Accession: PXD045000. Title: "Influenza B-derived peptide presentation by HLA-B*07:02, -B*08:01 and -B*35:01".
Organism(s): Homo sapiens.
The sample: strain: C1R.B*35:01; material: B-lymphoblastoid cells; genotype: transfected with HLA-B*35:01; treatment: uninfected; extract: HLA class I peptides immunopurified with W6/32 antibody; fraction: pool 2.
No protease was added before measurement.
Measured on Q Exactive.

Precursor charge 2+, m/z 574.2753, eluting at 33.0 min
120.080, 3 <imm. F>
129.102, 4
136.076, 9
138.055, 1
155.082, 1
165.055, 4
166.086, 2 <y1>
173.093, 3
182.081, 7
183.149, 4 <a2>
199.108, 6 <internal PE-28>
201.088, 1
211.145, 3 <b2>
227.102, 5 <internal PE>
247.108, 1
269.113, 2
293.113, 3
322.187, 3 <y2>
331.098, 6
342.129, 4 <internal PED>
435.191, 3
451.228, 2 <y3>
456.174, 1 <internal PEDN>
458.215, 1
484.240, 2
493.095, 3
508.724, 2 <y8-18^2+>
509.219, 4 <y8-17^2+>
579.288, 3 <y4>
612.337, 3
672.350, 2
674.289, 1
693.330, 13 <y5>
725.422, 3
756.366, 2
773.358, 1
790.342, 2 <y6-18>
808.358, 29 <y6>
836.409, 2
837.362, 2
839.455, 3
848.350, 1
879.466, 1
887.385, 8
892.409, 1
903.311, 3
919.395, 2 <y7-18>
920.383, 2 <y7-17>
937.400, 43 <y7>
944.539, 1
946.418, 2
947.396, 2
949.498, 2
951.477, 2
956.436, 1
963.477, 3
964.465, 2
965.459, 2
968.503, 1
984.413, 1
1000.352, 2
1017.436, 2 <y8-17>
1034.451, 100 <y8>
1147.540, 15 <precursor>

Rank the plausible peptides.
LPEDNQERF
How sure: secure

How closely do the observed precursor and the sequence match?
Calculated m/z 574.2726 implies an error of +4.8 ppm.

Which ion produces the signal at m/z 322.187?
At m/z 322.187: y2, corresponding to the last 2 residues (RF), charge 1+.

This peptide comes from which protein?
Sister chromatid cohesion protein DCC1 (DSCC1, Q9BVC3), residues 330 to 338.